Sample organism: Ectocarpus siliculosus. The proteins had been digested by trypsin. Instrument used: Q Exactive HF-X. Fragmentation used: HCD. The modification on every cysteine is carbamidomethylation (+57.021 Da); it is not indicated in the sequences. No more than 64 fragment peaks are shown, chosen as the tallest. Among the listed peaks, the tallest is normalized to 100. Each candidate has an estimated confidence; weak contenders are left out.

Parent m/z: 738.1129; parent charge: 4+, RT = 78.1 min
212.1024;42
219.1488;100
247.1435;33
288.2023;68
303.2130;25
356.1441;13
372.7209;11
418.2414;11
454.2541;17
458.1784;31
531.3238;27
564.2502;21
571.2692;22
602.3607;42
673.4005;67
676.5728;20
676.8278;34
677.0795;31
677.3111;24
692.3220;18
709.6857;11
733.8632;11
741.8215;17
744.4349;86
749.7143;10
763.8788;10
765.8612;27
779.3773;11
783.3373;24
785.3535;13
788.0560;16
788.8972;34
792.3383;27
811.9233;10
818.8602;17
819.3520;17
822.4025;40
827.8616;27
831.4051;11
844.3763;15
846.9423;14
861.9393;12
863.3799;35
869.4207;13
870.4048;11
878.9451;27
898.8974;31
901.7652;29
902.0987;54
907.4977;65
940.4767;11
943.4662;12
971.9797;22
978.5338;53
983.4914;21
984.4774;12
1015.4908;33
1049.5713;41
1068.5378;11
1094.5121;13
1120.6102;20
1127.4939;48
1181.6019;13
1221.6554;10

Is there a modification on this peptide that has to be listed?
None to report.

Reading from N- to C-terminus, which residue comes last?
It is lysine (K).

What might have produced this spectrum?
VFPNMDVMRPADPEETAAAYAAALDRK (almost certain, 99%)

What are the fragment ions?
int(PN) 212.10, a2 219.15, b2 247.14, y2 303.21, int(PEE) 356.14, y7^2 372.72, y3 418.24, y8^2 454.25, y4 531.32, b5-H2O 571.27, y5 602.36, y6 673.40, y25^4 676.57, y25^4 iso1 676.83, y25^4 iso2 677.08, y7 744.43, y15^2 788.90, y23^3 831.41, y24^3 869.42, y25^3 901.77, y25^3 iso1 902.10, y8 907.50, y9 978.53, y10 1049.57, y11 1120.61, y12 1221.66